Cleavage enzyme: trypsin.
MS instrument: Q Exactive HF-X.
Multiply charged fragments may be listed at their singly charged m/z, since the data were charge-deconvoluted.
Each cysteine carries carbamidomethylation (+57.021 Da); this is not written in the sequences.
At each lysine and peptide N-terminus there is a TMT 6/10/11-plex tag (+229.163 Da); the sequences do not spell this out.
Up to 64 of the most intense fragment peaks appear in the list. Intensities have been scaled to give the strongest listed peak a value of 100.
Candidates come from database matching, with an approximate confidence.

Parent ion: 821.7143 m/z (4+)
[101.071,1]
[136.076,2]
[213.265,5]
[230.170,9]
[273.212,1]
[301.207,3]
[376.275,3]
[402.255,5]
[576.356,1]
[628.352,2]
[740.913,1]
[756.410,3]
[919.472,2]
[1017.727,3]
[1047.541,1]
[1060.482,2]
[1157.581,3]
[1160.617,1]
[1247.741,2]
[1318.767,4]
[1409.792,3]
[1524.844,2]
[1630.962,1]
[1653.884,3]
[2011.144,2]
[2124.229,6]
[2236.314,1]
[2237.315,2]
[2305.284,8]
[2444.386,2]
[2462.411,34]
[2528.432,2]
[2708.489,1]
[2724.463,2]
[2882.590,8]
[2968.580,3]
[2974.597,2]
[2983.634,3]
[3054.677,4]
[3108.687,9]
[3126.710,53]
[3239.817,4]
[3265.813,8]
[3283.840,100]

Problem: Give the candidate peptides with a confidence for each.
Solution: ATPEQYQILKENYGQKEAEK (0.99)

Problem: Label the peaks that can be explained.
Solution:
376.275	y1
576.356	y3
1247.741	y7
1524.844	y9
1653.884	y10
2011.144	y11
2124.229	y12
2237.315	y13
2528.432	y15
2882.590	y18
2983.634	y19
301.207	b1
402.255	b2
628.352	b4
756.410	b5
919.472	b6
1047.541	b7
1160.617	b8
1630.962	b10
2708.489	b17
273.212	a1
3283.840	parent
101.071	immonium Q
136.076	immonium Y
230.170	cleaved tag

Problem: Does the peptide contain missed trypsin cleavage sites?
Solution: After K10 and K16; 2 in total.

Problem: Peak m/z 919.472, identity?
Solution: The signal at m/z 919.472 corresponds to b6, namely the first 6 residues (ATPEQY), charge 1+.

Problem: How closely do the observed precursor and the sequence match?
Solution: Calculation gives m/z 821.7141, hence an error of +0.3 ppm.

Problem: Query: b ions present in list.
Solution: b1, b2, b4, b5, b6, b7, b8, b10 and b17.